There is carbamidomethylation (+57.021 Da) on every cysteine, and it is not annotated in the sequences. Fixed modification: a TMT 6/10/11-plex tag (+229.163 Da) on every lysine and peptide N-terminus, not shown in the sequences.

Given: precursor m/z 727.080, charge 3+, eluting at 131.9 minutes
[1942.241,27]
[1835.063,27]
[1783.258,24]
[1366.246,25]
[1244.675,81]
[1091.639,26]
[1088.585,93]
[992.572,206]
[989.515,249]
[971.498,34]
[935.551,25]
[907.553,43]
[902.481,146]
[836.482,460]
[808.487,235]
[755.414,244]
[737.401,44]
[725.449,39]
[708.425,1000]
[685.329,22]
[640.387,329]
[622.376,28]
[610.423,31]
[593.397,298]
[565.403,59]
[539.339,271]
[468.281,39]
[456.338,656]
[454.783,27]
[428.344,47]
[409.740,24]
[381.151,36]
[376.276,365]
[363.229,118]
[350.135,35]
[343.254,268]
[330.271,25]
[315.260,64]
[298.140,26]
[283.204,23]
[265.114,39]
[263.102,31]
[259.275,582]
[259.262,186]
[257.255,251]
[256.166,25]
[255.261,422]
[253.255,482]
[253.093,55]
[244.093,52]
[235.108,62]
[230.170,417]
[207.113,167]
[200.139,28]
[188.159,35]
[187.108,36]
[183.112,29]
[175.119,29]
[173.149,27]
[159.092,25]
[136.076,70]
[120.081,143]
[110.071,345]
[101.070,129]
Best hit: LLHDQVGVVSFDTYK
Chance of being right: 99%
Mods: only the fixed ones
Explained intensity: 73%
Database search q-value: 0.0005
Protein's organism: Mytilus galloprovincialis
Precursor neutral mass: 2178.218 Da
Stretches of unproven order: none
Ion assignments:
imm(Q)	101.070
imm(H)	110.071
imm(F)	120.081
imm(Y)	136.076
int. VS	187.108
int. SF-CO	207.113
whole tag	230.170
int. SF	235.108
int. DQ	244.093
int. HD	253.093
int. VGV	256.166
int. FD	263.102
a1+	315.260
b1+	343.254
int. SFD	350.135
y1+	376.276
int. HDQ	381.151
b5-H2O++	409.740
a2+	428.344
b2+	456.338
b6++	468.281
y2+	539.339
a3+	565.403
b3+	593.397
y3-H2O+	622.376
y3+	640.387
b4+	708.425
y4-H2O+	737.401
y4+	755.414
a5+	808.487
b5+	836.482
y5+	902.481
a6+	907.553
b6+	935.551
y6-H2O+	971.498
y6+	989.515
b7+	992.572
y7+	1088.585
b8+	1091.639
y9+	1244.675

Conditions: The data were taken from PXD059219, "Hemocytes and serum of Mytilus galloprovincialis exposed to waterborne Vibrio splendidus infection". Material from Mytilus galloprovincialis was analysed. Hemolymph pools centrifuged into hemocytes and serum; urea/thiourea/CHAPS lysis, acetone precipitation, TCEP/IAA, trypsin digestion; TMT-10plex labelling (5 control, 5 infected), high-pH reversed-phase fractionation into 8 fractions; nanoLC-MS/MS on LTQ-Orbitrap Elite. Enzymatic digestion was performed using trypsin. The spectra were recorded on LTQ Orbitrap Elite.